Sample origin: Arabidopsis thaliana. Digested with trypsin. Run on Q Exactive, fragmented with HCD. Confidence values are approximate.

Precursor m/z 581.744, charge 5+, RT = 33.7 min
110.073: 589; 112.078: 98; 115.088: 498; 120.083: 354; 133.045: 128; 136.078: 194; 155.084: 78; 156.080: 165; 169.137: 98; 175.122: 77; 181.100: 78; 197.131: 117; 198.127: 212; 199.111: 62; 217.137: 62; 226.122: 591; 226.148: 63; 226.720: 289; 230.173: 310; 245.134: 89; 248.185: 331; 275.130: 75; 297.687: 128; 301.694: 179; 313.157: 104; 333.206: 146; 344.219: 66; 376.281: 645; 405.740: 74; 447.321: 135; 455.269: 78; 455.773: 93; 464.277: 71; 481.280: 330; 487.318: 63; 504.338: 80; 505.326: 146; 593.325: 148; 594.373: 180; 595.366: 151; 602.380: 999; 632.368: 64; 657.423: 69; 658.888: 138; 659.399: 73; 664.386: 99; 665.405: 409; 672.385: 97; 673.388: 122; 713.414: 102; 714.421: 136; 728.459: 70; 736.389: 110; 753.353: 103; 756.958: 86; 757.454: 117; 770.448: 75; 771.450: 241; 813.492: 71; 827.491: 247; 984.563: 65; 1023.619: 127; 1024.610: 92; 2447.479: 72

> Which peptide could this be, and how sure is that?
(tmt)-NHLAPFLPSHPVIPTGGIPQPEK(tmt) 99%

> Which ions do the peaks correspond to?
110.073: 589 [Imm-H]; 112.078: 98 [unknown]; 115.088: 498 [unknown]; 120.083: 354 [Imm-F]; 133.045: 128 [unknown]; 136.078: 194 [unknown]; 155.084: 78 [unknown]; 156.080: 165 [unknown]; 169.137: 98 [int. PV-CO]; 175.122: 77 [unknown]; 181.100: 78 [int. PT-H2O]; 197.131: 117 [int. PV]; 198.127: 212 [int. PQ-CO]; 199.111: 62 [int. PT]; 217.137: 62 [int. PF-CO]; 226.122: 591 [int. PQ]; 226.148: 63 [unknown]; 226.720: 289 [unknown]; 230.173: 310 [intact tag]; 245.134: 89 [int. PF]; 248.185: 331 [unknown]; 275.130: 75 [unknown]; 297.687: 128 [b3(2+)]; 301.694: 179 [y3(2+)]; 313.157: 104 [int. PTGG]; 333.206: 146 [b4(2+)]; 344.219: 66 [b1]; 376.281: 645 [y1]; 405.740: 74 [y5-NH3(2+)]; 447.321: 135 [unknown]; 455.269: 78 [b6(2+)]; 455.773: 93 [unknown]; 464.277: 71 [unknown]; 481.280: 330 [b2]; 487.318: 63 [y2-H2O]; 504.338: 80 [unknown]; 505.326: 146 [y2]; 593.325: 148 [unknown]; 594.373: 180 [unknown]; 595.366: 151 [unknown]; 602.380: 999 [y3]; 632.368: 64 [unknown]; 657.423: 69 [unknown]; 658.888: 138 [unknown]; 659.399: 73 [unknown]; 664.386: 99 [unknown]; 665.405: 409 [b4]; 672.385: 97 [b10(2+)]; 673.388: 122 [unknown]; 713.414: 102 [y4-NH3]; 714.421: 136 [unknown]; 728.459: 70 [unknown]; 736.389: 110 [unknown]; 753.353: 103 [unknown]; 756.958: 86 [unknown]; 757.454: 117 [unknown]; 770.448: 75 [b12(2+)]; 771.450: 241 [unknown]; 813.492: 71 [unknown]; 827.491: 247 [y5]; 984.563: 65 [unknown]; 1023.619: 127 [unknown]; 1024.610: 92 [unknown]; 2447.479: 72 [unknown]

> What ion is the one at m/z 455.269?
Peak m/z 455.269 -> b6(2+): the first 6 residues (NHLAPF), charge 2+.

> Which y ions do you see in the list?
y1, y2, y3 and y5.

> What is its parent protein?
Glycine dehydrogenase (decarboxylating) 1, mitochondrial (GLDP1, Q94B78), residues 794 to 816; number of other genes with the same peptide: 2.